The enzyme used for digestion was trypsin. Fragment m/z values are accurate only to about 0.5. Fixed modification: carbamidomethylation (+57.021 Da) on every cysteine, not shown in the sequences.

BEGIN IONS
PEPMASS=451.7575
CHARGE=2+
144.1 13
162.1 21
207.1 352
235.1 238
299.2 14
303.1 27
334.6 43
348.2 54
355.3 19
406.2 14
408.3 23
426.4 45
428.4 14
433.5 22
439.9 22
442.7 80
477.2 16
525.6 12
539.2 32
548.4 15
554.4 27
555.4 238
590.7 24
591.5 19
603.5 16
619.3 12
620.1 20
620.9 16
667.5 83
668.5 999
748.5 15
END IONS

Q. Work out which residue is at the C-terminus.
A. K (lysine).

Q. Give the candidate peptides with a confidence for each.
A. SFIEASLK[Label:13C(6)15N(2)]
Estimated probability: 0.99

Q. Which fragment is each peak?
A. y6 = 668.5, a2 = 207.1, b2 = 235.1, y5 = 555.4, b3 = 348.2, y4 = 426.4

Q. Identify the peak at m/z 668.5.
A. The ion y6 gives the peak at m/z 668.5; it corresponds to the last 6 residues (IEASLK), charge 1+.

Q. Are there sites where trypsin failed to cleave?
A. Missed sites: 0.

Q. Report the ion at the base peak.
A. The peak at m/z 668.5 is the ion y6, which here means the last 6 residues (IEASLK), charge 1+.

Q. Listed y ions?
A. y4, y5 and y6.